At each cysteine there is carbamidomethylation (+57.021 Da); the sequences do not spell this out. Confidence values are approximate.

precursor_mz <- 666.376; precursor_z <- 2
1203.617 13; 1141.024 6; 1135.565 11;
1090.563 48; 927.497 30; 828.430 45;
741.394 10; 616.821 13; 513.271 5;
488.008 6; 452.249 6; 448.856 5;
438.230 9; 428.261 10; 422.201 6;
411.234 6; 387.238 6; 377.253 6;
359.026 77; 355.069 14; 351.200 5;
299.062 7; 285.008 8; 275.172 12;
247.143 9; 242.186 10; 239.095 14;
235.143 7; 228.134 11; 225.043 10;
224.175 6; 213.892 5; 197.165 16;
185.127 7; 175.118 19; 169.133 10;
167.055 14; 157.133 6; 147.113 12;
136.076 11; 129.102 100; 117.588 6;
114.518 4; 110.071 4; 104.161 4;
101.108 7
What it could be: {"KIYVSGQQPGVR": "strong, 90%"}
PTMs: none
Chemical formula: C59H98N18O17
Calculated mass: 1330.7357 Da
Source protein: Phosphomethylpyrimidine synthase (thiC, A0A0K2G9W3)
Protein positions: 32-43
Organism: Nitrospira moscoviensis
Fragment ions:
101.108  a1+
136.076  immonium Y
175.118  y1+
224.175  b2-H2O+
242.186  b2+
377.253  a3+
387.238  b3-H2O+
411.234  y4-NH3+
428.261  y4+
741.394  y7+
828.430  y8+
927.497  y9+
1090.563  y10+

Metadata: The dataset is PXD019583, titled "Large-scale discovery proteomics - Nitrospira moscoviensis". The sample originates from Nitrospira moscoviensis. Sample conditions: run type: fraction series; strain: M-1; genome: NZ_CP011801.1; material: cells; medium: NOB mineral salts medium with nitrite; setting: membrane bioreactor, steady state; extract: soluble protein fraction, high pH reversed-phase fractionated; fraction: high pH fraction 3. Protease: trypsin. Measurements were performed with Q Exactive as the instrument.